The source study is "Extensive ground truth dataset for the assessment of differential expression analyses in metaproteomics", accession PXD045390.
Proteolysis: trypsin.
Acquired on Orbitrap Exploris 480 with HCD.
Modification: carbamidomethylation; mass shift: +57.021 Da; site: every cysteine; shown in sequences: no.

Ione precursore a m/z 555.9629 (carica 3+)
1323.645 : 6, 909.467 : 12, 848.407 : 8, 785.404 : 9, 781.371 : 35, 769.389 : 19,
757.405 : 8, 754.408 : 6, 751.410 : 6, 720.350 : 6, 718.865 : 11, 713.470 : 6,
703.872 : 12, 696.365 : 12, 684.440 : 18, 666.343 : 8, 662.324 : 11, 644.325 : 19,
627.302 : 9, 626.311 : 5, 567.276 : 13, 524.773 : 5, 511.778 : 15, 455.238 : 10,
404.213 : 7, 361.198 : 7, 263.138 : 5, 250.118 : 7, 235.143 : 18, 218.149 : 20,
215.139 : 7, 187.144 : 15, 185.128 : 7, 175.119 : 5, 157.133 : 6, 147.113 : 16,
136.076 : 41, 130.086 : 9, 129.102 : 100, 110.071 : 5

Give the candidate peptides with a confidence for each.
  KTIADDIKDVYGEAK (near certain, 99%)

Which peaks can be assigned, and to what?
y1 +K at 147.113, y2 +A at 218.149, y4 +GE at 404.213, y5 +Y at 567.276, y6 +V at 666.343, y7 +D at 781.371, y8 +K at 909.467, y8^2+ at 455.238, y9^2+ +I at 511.778, y12 +ADD at 1323.645, y12^2+ at 662.324, y13^2+ +I at 718.865, y14^2+ +T at 769.389, b6 at 644.325, b7 +I at 757.405, y1-18 at 129.102, y1-17 at 130.086, b6-18 at 626.311, b6-17 at 627.302, int IA-28 at 157.133, int IA at 185.128, int TI-28 at 187.144, int TI at 215.139, int VY-28 at 235.143, int VY at 263.138, Imm-Y at 136.076

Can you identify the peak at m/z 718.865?
That peak, m/z 718.865, is y13^2+: the last 13 residues (IADDIKDVYGEAK), charge 2+.